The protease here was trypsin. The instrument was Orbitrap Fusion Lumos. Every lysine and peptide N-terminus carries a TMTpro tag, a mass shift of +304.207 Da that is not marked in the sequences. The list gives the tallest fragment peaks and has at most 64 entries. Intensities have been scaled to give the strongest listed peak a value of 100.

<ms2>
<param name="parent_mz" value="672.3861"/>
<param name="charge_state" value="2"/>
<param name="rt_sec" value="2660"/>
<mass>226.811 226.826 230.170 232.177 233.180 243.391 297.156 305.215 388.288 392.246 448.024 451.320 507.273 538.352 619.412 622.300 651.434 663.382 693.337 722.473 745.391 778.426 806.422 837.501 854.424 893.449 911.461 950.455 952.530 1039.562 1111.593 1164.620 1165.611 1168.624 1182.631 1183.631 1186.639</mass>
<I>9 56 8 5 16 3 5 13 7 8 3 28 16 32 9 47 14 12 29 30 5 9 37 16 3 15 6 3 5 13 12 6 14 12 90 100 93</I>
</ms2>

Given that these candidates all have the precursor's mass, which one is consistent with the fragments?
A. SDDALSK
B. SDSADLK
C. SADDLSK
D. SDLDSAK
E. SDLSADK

The answer is A. Looking at matched b and y ions, we get 12 for A, 6 for B, 8 for C, 6 for D and 7 for E.

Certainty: almost certain
Assignments: 305.22 (intact tag), 392.25 (b1), 451.32 (y1), 507.27 (b2), 538.35 (y2), 622.30 (b3), 651.43 (y3), 663.38 (parent-18^2+), 693.34 (b4), 722.47 (y4), 778.43 (a5), 806.42 (b5), 837.50 (y5), 893.45 (b6), 952.53 (y6)